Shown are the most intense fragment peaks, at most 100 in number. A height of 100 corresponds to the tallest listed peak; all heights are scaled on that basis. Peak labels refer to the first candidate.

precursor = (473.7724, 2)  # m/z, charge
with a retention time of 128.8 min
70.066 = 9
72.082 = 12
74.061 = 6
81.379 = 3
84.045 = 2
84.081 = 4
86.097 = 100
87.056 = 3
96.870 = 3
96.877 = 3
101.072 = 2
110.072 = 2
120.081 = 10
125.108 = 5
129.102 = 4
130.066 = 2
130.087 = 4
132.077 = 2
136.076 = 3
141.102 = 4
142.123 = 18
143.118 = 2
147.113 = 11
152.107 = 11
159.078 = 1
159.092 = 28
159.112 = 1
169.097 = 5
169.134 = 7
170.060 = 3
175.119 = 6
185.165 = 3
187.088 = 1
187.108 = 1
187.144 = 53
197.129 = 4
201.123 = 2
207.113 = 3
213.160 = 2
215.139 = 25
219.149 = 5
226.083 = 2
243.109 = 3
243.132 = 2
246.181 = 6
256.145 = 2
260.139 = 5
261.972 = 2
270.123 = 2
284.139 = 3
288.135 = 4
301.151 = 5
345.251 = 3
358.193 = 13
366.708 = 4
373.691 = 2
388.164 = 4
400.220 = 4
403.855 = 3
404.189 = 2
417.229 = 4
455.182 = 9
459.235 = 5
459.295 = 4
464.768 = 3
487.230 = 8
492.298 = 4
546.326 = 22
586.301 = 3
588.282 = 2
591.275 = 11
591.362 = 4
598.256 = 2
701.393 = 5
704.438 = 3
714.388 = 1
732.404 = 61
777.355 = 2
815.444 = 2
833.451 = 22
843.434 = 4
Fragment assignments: 72.082 (immonium V), 74.061 (immonium T), 84.081 (immonium K-NH3), 86.097 (immonium L/I), 87.056 (immonium N), 129.102 (y1-H2O), 130.087 (y1-NH3), 147.113 (y1), 159.092 (immonium W), 187.144 (a2), 197.129 (b2-H2O), 215.139 (b2), 246.181 (y2), 260.139 (TW-CO internal), 270.123 (TW-H2O internal), 288.135 (TW internal), 301.151 (SNV internal), 345.251 (y3), 358.193 (y6-NH3^2), 366.708 (y6^2), 388.164 (WSN internal), 400.220 (SNVV internal), 417.229 (y7^2), 459.295 (y4), 464.768 (precursor-H2O^2), 487.230 (WSNV internal), 546.326 (y5), 714.388 (y6-H2O), 732.404 (y6), 815.444 (y7-H2O), 833.451 (y7)
Peptide call: LTWSNVVK
Estimated confidence: 0.99
Other candidates: none found
PTMs: none
Monoisotopic mass: 945.5284 Da
Matched intensity: 69%
Backbone bonds with an ion: 7 of 7
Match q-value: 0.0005
Observed mass: 945.530 Da

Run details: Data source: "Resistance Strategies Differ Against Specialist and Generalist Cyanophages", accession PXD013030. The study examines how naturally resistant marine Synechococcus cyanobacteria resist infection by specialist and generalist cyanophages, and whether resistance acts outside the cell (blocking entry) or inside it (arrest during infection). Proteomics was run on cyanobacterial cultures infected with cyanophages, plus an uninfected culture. Recorded for this sample: organism: Synechococcus; treatment: cyanophage infection. Proteins were cut into peptides with trypsin. How were the spectra acquired? On Q Exactive, using HCD.